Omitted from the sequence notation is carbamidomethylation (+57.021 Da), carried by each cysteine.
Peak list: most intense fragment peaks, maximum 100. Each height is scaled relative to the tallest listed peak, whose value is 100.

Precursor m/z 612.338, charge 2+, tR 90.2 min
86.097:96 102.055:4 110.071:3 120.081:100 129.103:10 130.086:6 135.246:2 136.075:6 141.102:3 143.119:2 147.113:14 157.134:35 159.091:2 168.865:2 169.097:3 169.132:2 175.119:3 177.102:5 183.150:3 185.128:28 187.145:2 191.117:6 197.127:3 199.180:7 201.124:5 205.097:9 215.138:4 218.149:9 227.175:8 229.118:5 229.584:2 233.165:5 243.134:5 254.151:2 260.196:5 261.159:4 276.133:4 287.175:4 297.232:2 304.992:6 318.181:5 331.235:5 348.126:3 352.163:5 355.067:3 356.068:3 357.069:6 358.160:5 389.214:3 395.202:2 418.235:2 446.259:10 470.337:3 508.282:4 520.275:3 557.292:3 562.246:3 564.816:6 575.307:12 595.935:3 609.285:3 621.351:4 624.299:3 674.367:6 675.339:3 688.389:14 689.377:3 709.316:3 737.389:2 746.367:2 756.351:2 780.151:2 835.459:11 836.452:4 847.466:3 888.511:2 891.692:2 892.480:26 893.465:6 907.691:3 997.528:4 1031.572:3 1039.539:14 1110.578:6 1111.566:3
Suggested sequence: LAFGFLEDIAK
Confidence: 0.99
Modifications: none
Formula: C59H90N12O16
Theoretical neutral mass: 1222.6598 Da
Backbone bonds with an ion: 10 of 10
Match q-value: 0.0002
Order not fixed by the main ion series: none
Fragment ions: 86.097 [immonium L/I]; 102.055 [immonium E]; 120.081 [immonium F]; 129.103 [y1-H2O]; 130.086 [y1-NH3]; 147.113 [y1]; 157.134 [a2]; 177.102 [FG-CO internal]; 185.128 [b2]; 201.124 [y2-NH3]; 205.097 [FG internal]; 215.138 [LE-CO internal]; 218.149 [y2]; 229.118 [DI internal]; 233.165 [FL-CO internal]; 243.134 [LE internal]; 261.159 [FL internal]; 276.133 [AFG internal]; 318.181 [GFL internal]; 331.235 [y3]; 352.163 [FGF internal]; 358.160 [LED internal]; 389.214 [b4]; 418.235 [y7^2]; 446.259 [y4]; 520.275 [y9^2]; 557.292 [y5-H2O]; 575.307 [y5]; 688.389 [y6]; 835.459 [y7]; 892.480 [y8]; 1039.539 [y9]; 1110.578 [y10]

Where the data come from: Digestion of the proteins employed trypsin. Which instrument and fragmentation? Q Exactive HF-X and HCD.